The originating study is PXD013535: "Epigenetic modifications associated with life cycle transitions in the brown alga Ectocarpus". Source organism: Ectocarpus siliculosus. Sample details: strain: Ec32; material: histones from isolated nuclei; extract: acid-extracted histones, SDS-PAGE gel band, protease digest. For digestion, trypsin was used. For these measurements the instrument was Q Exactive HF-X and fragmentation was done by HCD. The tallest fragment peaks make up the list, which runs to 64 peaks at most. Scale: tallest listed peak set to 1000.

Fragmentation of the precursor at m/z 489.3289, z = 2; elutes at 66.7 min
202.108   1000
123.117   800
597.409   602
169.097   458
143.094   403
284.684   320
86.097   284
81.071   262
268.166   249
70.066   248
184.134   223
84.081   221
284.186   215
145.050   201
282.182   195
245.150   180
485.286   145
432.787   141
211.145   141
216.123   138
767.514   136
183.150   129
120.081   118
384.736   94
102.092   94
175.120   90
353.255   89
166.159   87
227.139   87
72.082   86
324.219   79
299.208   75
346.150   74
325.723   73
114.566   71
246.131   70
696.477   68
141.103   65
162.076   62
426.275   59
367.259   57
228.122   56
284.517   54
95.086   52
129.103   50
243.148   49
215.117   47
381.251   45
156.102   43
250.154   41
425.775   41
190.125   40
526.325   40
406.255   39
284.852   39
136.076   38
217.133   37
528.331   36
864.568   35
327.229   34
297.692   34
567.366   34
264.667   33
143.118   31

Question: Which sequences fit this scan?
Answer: LPAVPIIVR, very high

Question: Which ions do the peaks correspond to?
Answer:
* 70.066 = immonium P
* 72.082 = immonium V
* 86.097 = immonium L/I
* 175.120 = y1
* 183.150 = a2
* 211.145 = b2
* 268.166 = internal-PAV
* 282.182 = b3
* 299.208 = y5^2+
* 353.255 = a4
* 381.251 = b4
* 432.787 = y8^2+
* 597.409 = y5
* 696.477 = y6
* 767.514 = y7
* 864.568 = y8

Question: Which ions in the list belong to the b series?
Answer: b2, b3 and b4.

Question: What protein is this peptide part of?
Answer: Large ribosomal subunit protein uL15/eL18 domain-containing protein (Esi_0032_0042, D7FX12), residues 116 to 124.